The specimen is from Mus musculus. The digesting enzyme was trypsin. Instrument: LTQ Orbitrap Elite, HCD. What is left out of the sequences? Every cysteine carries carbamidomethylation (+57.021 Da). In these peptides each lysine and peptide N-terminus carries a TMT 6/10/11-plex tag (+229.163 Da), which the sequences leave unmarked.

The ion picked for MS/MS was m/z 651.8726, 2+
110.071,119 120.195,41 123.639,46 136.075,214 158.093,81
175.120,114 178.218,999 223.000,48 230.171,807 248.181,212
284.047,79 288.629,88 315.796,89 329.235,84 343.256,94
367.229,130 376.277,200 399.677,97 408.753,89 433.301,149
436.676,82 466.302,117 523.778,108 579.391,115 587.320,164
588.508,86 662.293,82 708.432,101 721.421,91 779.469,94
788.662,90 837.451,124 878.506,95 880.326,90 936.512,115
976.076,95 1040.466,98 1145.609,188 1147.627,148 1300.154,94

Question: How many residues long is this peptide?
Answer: The peptide has 9 residues.

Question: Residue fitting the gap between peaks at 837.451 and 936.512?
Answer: The gap comes to 99.061. The residue that fits is valine (V), residue mass 99.068.

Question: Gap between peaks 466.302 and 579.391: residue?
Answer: The difference is 113.089, which corresponds to leucine or isoleucine (L/I), residue mass 113.084.

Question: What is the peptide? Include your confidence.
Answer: HVIEAVYSR [0.99]

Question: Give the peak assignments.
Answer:
175.120 → y1
837.451 → y7
936.512 → y8
367.229 → b1
466.302 → b2
579.391 → b3
708.432 → b4
779.469 → b5
158.093 → y1-NH3
110.071 → imm(H)
136.075 → imm(Y)
230.171 → whole tag

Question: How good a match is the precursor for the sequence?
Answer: The deviation from the calculated m/z of 651.8720 is +0.9 ppm.